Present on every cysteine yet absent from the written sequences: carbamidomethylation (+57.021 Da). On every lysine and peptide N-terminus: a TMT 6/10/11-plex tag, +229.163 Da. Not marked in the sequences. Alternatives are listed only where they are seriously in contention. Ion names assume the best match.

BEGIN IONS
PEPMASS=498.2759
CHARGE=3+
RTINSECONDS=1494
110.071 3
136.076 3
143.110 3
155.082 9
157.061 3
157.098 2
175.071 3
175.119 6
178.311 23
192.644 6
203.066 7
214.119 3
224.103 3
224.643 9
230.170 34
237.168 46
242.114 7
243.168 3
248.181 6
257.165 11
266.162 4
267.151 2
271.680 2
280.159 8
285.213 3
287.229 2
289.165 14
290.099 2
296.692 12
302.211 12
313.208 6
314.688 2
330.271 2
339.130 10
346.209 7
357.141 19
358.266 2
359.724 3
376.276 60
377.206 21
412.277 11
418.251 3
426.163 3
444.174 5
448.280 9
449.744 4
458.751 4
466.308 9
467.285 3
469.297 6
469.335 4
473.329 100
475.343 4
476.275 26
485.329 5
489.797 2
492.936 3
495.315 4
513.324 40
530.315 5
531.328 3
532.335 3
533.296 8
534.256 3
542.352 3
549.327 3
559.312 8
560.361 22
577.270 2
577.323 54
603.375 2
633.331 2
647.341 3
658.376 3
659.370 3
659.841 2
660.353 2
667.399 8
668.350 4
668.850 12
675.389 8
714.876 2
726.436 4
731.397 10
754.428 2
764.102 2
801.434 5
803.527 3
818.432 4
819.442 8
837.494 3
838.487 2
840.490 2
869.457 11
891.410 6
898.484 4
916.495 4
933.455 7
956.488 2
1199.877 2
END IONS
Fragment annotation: [(376.276, "y1 +K"), (473.329, "y2 +P"), (237.168, "y2^2"), (560.361, "y3 +S"), (675.389, "y4 +D"), (819.442, "y6 +GS"), (916.495, "y7 +P"), (458.751, "y7^2"), (377.206, "b1 +M(ox)"), (476.275, "b2 +V"), (577.323, "b3 +T"), (731.397, "b5 +PG"), (818.432, "b6 +S"), (933.455, "b7 +D"), (358.266, "y1-H2O"), (542.352, "y3-H2O"), (271.680, "y3-H2O^2"), (801.434, "y6-H2O"), (898.484, "y7-H2O"), (449.744, "y7-H2O^2"), (412.277, "b2-CH4SO"), (513.324, "b3-CH4SO"), (559.312, "b3-H2O"), (667.399, "b5-CH4SO"), (754.428, "b6-CH4SO"), (869.457, "b7-CH4SO"), (956.488, "b8-CH4SO"), (448.280, "a2"), (549.327, "a3"), (155.082, "PG internal"), (175.071, "SD-CO internal"), (203.066, "SD internal"), (224.103, "PGS-H2O internal"), (242.114, "PGS internal"), (290.099, "SDS internal"), (357.141, "PGSD internal"), (444.174, "PGSDS internal"), (230.170, "intact tag")]
Candidates, best first:
1. M(ox)VTPGSDSPK (0.99)
PTMs: oxidation on M1
Precursor mass error: +3.3 ppm
Measured neutral mass: 1491.806 Da
Stretches of unproven order: none

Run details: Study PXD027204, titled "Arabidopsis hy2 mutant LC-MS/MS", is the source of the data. In terms of species, the sample is from Arabidopsis thaliana. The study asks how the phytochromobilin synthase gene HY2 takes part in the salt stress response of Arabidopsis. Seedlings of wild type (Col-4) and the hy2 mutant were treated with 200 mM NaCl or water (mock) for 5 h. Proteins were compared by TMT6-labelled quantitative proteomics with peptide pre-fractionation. Conditions of this sample: strain: Col-4; material: seedlings; genotype: wild type; medium: half-strength Murashige and Skoog, 1% sucrose, agar; fraction: 5. Enzymatic digestion was performed using trypsin. Instrument = Orbitrap Fusion Lumos; fragmentation = HCD.